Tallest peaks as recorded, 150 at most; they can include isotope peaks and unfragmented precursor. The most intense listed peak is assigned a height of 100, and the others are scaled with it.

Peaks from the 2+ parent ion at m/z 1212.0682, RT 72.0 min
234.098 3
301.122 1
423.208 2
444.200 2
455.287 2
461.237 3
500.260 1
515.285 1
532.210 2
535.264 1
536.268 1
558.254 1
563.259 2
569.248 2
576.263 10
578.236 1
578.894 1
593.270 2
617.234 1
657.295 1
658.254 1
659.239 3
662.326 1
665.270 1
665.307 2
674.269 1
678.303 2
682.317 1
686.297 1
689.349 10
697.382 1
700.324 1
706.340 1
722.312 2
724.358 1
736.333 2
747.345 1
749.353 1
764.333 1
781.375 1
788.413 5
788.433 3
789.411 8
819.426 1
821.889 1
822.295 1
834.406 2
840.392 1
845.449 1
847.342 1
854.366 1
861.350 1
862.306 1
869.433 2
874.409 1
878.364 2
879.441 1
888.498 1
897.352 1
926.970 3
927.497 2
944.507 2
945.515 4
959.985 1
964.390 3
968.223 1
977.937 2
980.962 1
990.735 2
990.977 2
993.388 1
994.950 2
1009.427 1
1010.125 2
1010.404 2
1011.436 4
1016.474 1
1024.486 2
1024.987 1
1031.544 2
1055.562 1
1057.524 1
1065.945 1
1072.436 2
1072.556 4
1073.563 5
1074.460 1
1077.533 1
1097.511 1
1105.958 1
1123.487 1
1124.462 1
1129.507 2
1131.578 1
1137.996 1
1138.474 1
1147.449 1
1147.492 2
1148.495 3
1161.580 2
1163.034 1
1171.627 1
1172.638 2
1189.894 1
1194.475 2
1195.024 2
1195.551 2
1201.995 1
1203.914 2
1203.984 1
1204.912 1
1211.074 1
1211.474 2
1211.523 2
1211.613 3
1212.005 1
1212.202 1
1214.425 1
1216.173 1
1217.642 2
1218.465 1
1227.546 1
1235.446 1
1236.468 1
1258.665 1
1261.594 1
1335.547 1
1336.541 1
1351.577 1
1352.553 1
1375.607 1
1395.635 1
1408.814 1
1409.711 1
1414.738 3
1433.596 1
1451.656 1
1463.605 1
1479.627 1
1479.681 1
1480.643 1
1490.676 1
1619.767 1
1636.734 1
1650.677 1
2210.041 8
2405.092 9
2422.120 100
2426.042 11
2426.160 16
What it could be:
- VNYWNSNMNEVQGVVIDQEGK (prob. 0.99)
Calculated mass: 2422.1223 Da; Mass error: -0.2 ppm; Cleavages seen: 13 of 20; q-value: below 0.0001; Protein: Oxysterol-binding protein-related protein 6 (OSBPL6, Q9BZF3); Taxon: Homo sapiens; Neutral mass: 2422.122 Da; Residues whose order the peaks leave open: V1-N2, Y3-W4, N5-S6, G13-V14, Q18-K21
Annotation:
mz,ion
461.237,y4
576.263,y5
689.349,y6
788.413,y7
944.507,y9
1072.556,y10
1171.627,y11
1414.738,y13
2210.041,y19
563.259,b4
764.333,b6
878.364,b7
1009.427,b8
1123.487,b9
1351.577,b11
1479.627,b12
558.254,y5-18
927.497,y9-17
821.889,y15-17(2+)
861.350,b7-17
535.264,a4
1073.563,y10 13C
1480.643,b12 13C

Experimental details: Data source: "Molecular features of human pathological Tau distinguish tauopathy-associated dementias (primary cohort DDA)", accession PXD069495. Species: Homo sapiens. Sample conditions: material: cerebral cortex; clinical group: Alzheimer disease; extract: sarkosyl-insoluble fraction. Digestion enzyme: trypsin. These spectra were measured on timsTOF Pro.